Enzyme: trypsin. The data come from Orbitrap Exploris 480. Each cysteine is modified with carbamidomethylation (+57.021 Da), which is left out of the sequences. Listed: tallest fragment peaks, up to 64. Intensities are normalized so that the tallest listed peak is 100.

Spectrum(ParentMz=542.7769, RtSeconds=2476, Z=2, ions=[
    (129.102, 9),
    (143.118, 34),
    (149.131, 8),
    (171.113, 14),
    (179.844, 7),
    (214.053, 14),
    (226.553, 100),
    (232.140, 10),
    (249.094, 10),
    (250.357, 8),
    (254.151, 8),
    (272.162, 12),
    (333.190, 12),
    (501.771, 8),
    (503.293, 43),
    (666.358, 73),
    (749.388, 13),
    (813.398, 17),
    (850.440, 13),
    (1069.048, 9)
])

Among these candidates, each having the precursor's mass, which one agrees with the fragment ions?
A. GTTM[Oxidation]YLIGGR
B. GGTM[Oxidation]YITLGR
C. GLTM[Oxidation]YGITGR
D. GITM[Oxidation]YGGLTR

C. The b and y ions that match come to 1 for A, 1 for B, 7 for C and 5 for D.

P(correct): 0.99
Identified fragments: 143.118 a2; 171.113 b2; 232.140 y2; 254.151 b3-H2O; 272.162 b3; 333.190 y3; 503.293 y5; 666.358 y6; 813.398 y7; 850.440 y8-CH4SO